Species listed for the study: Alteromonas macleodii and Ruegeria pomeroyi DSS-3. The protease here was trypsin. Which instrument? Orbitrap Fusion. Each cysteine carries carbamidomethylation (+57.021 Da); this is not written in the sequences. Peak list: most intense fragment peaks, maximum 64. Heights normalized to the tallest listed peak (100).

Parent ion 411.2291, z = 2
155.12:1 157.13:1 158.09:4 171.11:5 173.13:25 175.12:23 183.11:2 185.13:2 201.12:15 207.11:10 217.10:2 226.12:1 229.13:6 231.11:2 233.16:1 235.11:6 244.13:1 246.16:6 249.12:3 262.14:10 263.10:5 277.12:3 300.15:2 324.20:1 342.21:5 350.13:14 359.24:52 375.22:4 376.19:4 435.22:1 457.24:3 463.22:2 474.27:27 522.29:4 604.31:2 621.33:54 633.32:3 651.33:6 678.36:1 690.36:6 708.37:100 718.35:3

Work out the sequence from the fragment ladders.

The precursor m/z of 411.2291 at charge 2+ translates to a neutral mass of 820.444 Da.

y series, read from the C-terminus, starting from water plus a proton (19.018):
y1 175.12: +156.10 = R
y2 246.16: +71.04 = A
y3 359.24: +113.08 = L/I
y4 474.27: +115.03 = D
y5 621.33: +147.06 = F
y6 708.37: +87.04 = S
Whole peptide (MH+) minus the last y ion: 113.08 = L/I

b-ion series, N-terminus onward, starting at 1.007 (a proton):
b2 201.12: +200.11 = a gap, perhaps L/I + S, or T + V
b4 463.22: +262.10 = a gap, perhaps D + F, or M + M
Subtract the last b ion from the whole peptide (MH+, less water): 340.22 = an unassigned stretch

The matched sequence, ISFDLAR, has a theoretical mass of 820.444 Da. Caveat: nothing in these steps tells L from I.

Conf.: high, 99%
Ion assignments: 157.13 = internal LA-CO; 158.09 = y(1)-NH3; 173.13 = a(2); 175.12 = y(1); 183.11 = b(2)-H2O; 185.13 = internal LA; 201.12 = b(2); 207.11 = internal SF-CO; 217.10 = internal SF-H2O; 229.13 = y(2)-NH3; 235.11 = internal SF; 246.16 = y(2); 263.10 = internal FD; 300.15 = internal DLA; 342.21 = y(3)-NH3; 350.13 = internal SFD; 359.24 = y(3); 376.19 = internal FDL; 435.22 = a(4); 457.24 = y(4)-NH3; 463.22 = b(4); 474.27 = y(4); 604.31 = y(5)-NH3; 621.33 = y(5); 690.36 = y(6)-H2O; 708.37 = y(6)